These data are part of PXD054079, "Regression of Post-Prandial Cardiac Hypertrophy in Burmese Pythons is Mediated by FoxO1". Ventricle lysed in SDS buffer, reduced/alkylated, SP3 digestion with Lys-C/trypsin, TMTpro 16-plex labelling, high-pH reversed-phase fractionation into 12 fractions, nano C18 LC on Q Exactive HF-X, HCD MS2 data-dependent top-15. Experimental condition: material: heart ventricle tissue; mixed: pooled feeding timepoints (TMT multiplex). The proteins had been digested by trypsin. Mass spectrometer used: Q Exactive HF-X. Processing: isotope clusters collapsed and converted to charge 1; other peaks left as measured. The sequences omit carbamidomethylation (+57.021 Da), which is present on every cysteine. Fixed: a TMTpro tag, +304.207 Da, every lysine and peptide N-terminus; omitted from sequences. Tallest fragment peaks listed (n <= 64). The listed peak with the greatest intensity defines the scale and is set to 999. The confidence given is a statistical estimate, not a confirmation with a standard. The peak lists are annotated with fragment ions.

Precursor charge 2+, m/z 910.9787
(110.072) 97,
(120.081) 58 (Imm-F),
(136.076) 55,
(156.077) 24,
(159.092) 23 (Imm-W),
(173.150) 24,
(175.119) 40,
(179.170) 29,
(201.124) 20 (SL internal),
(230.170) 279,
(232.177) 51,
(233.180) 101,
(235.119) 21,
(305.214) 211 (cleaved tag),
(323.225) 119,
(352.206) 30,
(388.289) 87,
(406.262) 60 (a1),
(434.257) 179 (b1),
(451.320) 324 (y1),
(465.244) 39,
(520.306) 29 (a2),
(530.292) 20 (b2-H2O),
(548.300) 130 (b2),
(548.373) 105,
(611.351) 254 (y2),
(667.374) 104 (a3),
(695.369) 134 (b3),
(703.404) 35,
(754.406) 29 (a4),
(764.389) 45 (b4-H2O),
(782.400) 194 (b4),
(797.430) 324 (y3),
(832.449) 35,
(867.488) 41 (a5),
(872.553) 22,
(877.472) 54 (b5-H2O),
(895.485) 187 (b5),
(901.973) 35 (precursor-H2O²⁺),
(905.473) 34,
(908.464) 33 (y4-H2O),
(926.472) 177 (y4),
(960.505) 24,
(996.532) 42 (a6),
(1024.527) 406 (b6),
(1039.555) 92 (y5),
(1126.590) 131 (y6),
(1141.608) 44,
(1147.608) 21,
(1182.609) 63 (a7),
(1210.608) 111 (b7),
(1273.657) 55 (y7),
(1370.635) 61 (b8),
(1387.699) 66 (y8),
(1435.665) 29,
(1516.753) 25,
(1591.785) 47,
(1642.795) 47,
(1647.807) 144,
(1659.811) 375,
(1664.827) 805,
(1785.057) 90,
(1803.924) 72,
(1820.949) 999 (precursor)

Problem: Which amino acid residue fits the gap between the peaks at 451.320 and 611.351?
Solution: Delta = 160.031; match: cysteine (C) with carbamidomethylation (residue mass 160.031).

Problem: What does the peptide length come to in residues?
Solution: Its length is 9 residues.

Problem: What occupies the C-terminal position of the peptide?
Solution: Lysine (K)

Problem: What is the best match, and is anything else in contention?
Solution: ENFSLEWCK
How sure: 99%

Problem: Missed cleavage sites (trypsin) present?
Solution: None were missed.